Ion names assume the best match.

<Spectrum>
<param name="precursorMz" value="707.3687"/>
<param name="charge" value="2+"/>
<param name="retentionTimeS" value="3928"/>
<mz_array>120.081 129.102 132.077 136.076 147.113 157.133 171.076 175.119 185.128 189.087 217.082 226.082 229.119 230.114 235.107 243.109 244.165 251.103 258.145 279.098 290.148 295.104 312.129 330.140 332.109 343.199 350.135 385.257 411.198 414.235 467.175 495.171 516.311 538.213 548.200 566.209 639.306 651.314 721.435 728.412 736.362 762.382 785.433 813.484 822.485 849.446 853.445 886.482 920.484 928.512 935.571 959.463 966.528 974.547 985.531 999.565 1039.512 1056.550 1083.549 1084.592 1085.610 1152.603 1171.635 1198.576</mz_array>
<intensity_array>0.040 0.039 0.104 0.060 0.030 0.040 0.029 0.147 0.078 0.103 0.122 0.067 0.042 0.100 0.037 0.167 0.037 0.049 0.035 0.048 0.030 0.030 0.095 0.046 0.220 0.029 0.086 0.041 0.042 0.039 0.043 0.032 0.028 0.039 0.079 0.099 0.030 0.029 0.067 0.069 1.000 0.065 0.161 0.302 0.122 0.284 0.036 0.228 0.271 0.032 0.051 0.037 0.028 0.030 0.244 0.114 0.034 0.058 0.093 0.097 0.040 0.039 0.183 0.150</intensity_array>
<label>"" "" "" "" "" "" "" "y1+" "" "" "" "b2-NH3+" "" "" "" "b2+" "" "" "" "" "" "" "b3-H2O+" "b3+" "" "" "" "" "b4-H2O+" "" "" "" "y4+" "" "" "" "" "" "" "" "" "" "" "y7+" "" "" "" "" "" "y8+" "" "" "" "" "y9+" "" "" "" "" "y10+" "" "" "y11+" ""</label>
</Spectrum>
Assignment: NQSVGDPTVDLIR (prob. 99%)
PTMs: none; Backbone bonds with an ion: 7 of 12; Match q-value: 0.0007; Species: Rattus norvegicus
Further peaks fit a co-eluting peptide: SEDYALPSYVDR/2 at m/z 707.83, with 217.082: b2+, 290.148: y2+, 332.109: b3+, 495.171: b4+, 566.209: b5+, 639.306: y5+, 736.362: y6+, 849.446: y7+, 920.484: y8+, 1083.549: y9+, 1198.576: y10+

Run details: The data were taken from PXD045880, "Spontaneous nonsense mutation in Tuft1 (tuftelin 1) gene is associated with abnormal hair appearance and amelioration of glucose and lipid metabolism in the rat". Sample from Rattus norvegicus. For digestion, trypsin was used. Precursors were fragmented using HCD; instrument: Orbitrap Exploris 480.